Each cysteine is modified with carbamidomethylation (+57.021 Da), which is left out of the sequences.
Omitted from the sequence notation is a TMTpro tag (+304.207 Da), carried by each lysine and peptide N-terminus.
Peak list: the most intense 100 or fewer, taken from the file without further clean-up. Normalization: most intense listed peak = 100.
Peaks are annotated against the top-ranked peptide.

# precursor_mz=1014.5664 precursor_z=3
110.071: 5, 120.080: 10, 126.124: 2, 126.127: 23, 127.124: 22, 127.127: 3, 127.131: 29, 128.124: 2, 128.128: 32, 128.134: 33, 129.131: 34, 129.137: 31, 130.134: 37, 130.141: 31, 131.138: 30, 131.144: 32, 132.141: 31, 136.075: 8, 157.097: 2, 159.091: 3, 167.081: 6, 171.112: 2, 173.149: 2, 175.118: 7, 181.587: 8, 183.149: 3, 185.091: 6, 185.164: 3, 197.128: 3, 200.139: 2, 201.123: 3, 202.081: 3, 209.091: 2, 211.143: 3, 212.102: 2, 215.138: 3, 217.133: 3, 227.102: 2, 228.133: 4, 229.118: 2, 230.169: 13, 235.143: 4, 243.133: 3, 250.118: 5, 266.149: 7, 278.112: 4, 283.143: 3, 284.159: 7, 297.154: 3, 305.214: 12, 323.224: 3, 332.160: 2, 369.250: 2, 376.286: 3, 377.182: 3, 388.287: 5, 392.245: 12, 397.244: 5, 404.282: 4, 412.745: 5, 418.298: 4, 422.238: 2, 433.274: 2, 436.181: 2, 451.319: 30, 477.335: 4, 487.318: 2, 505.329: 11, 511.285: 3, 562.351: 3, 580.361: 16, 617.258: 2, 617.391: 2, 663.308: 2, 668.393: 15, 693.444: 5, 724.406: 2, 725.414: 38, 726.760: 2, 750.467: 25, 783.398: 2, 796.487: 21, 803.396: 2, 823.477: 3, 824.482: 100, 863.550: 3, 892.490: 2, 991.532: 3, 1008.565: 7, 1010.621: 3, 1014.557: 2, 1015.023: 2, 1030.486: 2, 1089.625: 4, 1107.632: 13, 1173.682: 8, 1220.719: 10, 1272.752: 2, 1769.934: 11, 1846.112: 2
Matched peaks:
- imm. F, 120.080
- reporter ion, 126.124
- reporter ion, 126.127
- reporter ion, 127.124
- reporter ion, 127.127
- reporter ion, 127.131
- reporter ion, 128.124
- reporter ion, 128.128
- reporter ion, 128.134
- reporter ion, 129.131
- reporter ion, 129.137
- reporter ion, 130.134
- reporter ion, 130.141
- reporter ion, 131.138
- reporter ion, 131.144
- reporter ion, 132.141
- imm. Y, 136.075
- internal-GV, 157.097
- internal-PS-H2O, 167.081
- internal-LG, 171.112
- internal-PS, 185.091
- internal-VP, 197.128
- internal-IN-CO, 200.139
- internal-NS, 202.081
- internal-LE-CO, 215.138
- internal-IN, 228.133
- internal-LE, 243.133
- internal-NY-CO, 250.118
- internal-VPS-H2O, 266.149
- internal-NY, 278.112
- internal-VPS, 284.159
- tag ion, 305.214
- internal-NYV, 377.182
- b1, 392.245
- internal-PSVI, 397.244
- internal-SANY, 436.181
- y1, 451.319
- a2, 477.335
- b2-H2O, 487.318
- b2, 505.329
- internal-PSVIN, 511.285
- y2-H2O, 562.351
- y2, 580.361
- b3, 668.393
- y3, 693.444
- b4, 725.414
- y4, 750.467
- a5, 796.487
- b5, 824.482
- y5, 863.550
- b7, 1008.565
- y6, 1010.621
- p+++, 1014.557
- b8-H2O, 1089.625
- b8, 1107.632
- y7, 1173.682
- b9, 1220.719
- y8, 1272.752
- b14, 1769.934
Hits: {"SIYGVPSVINSANYVYFLGLEK": "99%"}
Modifications: only the fixed ones | Calculated mass: 3040.6771 Da | Precursor mass error: +0.1 ppm | Explained intensity: 86% | Bond coverage: 16 of 21 | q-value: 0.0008 | Protein match: Geranylgeranyl pyrophosphate synthase (Ggps1, Q9WTN0) | Observed mass: 3040.677 Da | Cleavage: one end was not made by the enzyme | Order taken from the database: P6-S7, N10-Y14

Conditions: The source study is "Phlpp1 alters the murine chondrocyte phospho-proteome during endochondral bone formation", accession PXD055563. The specimen is from Mus musculus. Conditions of this sample: material: chondrocytes; extract: total protein (unenriched); fraction: 09. Enzyme: trypsin. MS used: Orbitrap Fusion Lumos.